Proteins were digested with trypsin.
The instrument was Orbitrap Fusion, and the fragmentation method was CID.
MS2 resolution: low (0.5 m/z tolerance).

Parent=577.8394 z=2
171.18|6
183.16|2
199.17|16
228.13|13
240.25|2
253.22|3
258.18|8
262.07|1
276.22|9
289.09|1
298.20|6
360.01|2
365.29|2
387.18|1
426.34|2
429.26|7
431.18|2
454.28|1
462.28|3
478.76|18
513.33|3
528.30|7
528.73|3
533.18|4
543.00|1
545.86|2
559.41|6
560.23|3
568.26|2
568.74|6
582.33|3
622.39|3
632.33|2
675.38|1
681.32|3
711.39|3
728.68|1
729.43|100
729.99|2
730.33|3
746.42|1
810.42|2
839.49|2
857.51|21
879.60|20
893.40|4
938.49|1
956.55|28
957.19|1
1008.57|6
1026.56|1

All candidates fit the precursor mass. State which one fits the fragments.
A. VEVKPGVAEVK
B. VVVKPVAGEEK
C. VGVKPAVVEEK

The answer is B.

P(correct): 99%
What each peak is:
* 171.18 = a2
* 199.17 = b2
* 258.18 = y2-H2O or y5-H2O^2
* 276.22 = y2
* 298.20 = b3
* 429.26 = y8^2
* 462.28 = y4
* 478.76 = y9^2
* 528.30 = y10^2
* 533.18 = y5
* 622.39 = b6
* 711.39 = y7-H2O
* 729.43 = y7
* 857.51 = y8
* 879.60 = b9
* 956.55 = y9
* 1008.57 = b10